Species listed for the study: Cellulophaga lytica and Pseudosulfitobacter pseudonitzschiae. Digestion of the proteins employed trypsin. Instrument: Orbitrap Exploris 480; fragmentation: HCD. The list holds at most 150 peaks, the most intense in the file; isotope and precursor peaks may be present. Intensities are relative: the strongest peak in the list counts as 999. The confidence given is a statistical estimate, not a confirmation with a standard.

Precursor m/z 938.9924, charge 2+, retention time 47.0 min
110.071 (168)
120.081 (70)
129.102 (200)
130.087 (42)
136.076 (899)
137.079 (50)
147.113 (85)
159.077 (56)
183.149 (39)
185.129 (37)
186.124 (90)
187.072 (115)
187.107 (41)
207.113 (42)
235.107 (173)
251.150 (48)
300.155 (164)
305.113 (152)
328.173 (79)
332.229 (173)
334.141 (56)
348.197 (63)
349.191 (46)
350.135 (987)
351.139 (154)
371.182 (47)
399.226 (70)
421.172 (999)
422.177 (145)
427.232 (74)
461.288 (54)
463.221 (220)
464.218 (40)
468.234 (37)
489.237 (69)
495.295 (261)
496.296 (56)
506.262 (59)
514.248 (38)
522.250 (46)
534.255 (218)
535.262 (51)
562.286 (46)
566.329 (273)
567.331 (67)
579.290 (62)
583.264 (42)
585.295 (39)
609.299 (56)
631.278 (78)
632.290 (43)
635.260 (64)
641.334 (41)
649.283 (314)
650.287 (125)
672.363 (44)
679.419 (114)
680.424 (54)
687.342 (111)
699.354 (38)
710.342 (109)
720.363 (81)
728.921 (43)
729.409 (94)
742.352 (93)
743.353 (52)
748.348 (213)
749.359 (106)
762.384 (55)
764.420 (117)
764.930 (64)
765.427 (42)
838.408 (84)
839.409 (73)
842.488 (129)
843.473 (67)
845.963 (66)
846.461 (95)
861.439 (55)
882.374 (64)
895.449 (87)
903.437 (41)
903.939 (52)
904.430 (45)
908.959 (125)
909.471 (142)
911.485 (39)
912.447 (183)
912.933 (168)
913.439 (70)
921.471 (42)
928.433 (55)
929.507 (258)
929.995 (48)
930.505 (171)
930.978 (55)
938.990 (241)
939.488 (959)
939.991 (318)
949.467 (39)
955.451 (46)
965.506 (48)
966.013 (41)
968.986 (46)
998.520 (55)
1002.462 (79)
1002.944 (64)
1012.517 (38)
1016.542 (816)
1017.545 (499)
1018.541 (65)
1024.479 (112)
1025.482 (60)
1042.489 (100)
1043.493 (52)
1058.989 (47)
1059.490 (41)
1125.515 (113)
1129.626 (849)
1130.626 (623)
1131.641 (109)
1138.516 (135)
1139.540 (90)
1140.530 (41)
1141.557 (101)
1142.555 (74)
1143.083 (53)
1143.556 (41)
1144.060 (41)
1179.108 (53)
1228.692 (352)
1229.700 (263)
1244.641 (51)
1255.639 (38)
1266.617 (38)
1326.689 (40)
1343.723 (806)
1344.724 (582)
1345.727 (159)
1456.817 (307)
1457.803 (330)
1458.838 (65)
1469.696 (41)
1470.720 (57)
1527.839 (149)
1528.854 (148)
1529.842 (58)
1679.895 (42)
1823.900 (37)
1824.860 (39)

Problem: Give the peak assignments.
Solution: y1 +K (147.113), y3 +GK (332.229), y4 +Y (495.295), y5 +A (566.329), y6 +L (679.419), y7 +Y (842.488), y8 +S (929.507), y9 +S (1016.542), y10 +L (1129.626), y11 +V (1228.692), y12 +D (1343.723), y12++ (672.363), y13 +L (1456.817), y14 +A (1527.839), y14++ (764.420), y15++ +Y (845.963), b2 +DA (187.072), b3 +Y (350.135), b4 +A (421.172), b5 +L (534.255), b6 +D (649.283), b7 +V (748.348), b8 +L (861.439), y1-H2O (129.102), y1-NH3 (130.087), y9-H2O (998.520), y12-NH3 (1326.689), b6-H2O (631.278), a2 (159.077), a5 (506.262), parent-H2O++ (929.995), parent++ (938.990), internal AL (185.129), internal GK (186.124), internal AY-CO (207.113), internal AY (235.107), internal ALD (300.155), internal ALDV (399.226), internal YALD (463.221), Y immonium (136.076), Y immonium 13C (137.079), b3 13C (351.139), b4 13C (422.177), y4 13C (496.296), b5 13C (535.262), y5 13C (567.331), b6 13C (650.287), y6 13C (680.424), y15++ 13C (846.461), y8 13C (930.505), y9 13C (1017.545), y9 13C2 (1018.541), y10 13C (1130.626), y11 13C (1229.700), y12 13C (1344.724), y12 13C2 (1345.727), y14 13C (1528.854)

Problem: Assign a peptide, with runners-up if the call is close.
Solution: DAYALDVLSSYLAYGKK (0.99)

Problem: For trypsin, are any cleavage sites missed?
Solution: The sequence shows 1: after K16.